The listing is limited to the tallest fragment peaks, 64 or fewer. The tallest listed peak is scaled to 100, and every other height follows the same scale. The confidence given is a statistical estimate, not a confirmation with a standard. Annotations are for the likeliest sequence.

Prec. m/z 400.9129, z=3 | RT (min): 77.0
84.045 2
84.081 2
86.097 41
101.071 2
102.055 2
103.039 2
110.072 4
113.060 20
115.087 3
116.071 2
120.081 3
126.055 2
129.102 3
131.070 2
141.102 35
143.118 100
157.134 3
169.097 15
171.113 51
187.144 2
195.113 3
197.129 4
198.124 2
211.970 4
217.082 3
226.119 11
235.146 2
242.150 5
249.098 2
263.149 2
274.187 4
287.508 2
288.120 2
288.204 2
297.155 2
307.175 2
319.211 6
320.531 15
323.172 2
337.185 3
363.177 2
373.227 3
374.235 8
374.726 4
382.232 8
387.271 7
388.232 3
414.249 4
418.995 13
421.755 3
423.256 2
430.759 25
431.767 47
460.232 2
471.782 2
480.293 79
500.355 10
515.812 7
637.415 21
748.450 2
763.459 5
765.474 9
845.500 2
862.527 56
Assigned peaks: 274.187 -> y(2) +RV, 387.271 -> y(3) +I, 500.355 -> y(4) +L, 637.415 -> y(5) +H, 319.211 -> y(5) 2+, 765.474 -> y(6) +Q, 862.527 -> y(7) +P, 431.767 -> y(7) 2+, 480.293 -> y(8) 2+ +P, 320.531 -> y(8) 3+, 515.812 -> y(9) 2+ +A, 171.113 -> b(2) +GL, 242.150 -> b(3) +A, 748.450 -> y(6)-NH3, 374.726 -> y(6)-NH3 2+, 845.500 -> y(7)-NH3, 423.256 -> y(7)-NH3 2+, 471.782 -> y(8)-NH3 2+, 143.118 -> a(2), 141.102 -> int. AP-CO, 169.097 -> int. AP, 195.113 -> int. PP, 198.124 -> int. PQ-CO, 226.119 -> int. PQ, 323.172 -> int. PPQ, 363.177 -> int. PQH, 460.232 -> int. PPQH, 84.045 -> immonium Q-NH3, 86.097 -> immonium L/I, 101.071 -> immonium Q, 110.072 -> immonium H
Proposed sequence: GLAPPQHLIRV [secure, 99%]
Precursor error: +2.5 ppm
Matched intensity: 79%
Cleavages seen: 8 of 10
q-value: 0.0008
Taxon: Homo sapiens
Stretches of unproven order: G1-L2, R10-V11

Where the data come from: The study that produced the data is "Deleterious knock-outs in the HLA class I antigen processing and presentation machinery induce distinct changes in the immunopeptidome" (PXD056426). In terms of species, the sample is from Homo sapiens. Sample details: strain: HAP1; material: cultured cells; extract: HLA class I immunopeptides (W6/32 immunoprecipitation). The experiment did not involve protease digestion of the sample. Instrument: Q Exactive HF, HCD.